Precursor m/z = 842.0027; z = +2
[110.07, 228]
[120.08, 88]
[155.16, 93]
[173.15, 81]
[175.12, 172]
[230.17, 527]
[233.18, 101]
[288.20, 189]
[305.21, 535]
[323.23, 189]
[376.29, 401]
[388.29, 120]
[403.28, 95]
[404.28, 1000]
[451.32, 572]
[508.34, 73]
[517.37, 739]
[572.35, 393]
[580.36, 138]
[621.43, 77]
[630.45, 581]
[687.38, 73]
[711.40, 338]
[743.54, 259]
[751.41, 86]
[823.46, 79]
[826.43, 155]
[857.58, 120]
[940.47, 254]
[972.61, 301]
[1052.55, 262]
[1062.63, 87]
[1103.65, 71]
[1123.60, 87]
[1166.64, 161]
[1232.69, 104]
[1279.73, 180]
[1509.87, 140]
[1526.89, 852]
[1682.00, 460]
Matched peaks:
451.32,y(1) +K[TMTpro]
580.36,y(2) +E
711.40,y(3) +M
826.43,y(4) +D
940.47,y(5) +N
1166.64,y(7) +LL
1279.73,y(8) +L
404.28,b(1) +[TMTpro]-V
517.37,b(2) +L
630.45,b(3) +L
743.54,b(4) +L
857.58,b(5) +N
972.61,b(6) +D
1103.65,b(7) +M
1232.69,b(8) +E
376.29,a(1)
305.21,intact tag
Best candidate: [TMTpro]-VLLLNDMEK[TMTpro]
Confidence in the match: confident
Alternatives: n/a
Chemical formula: C63[13C]14H133N13[15N]4O21S
Precursor mass error: -1.5 ppm
Cleavages seen: 8 of 8
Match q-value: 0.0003

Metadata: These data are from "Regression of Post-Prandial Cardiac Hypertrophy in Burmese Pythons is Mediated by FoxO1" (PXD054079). The specimen is from Python bivittatus. Sample details: material: heart ventricle tissue; mixed: pooled feeding timepoints (TMT multiplex). Proteolysis: trypsin. Instrument: Q Exactive HF-X. These are deconvoluted peaks, so an ion of higher charge, the precursor included, can appear at its 1+ m/z.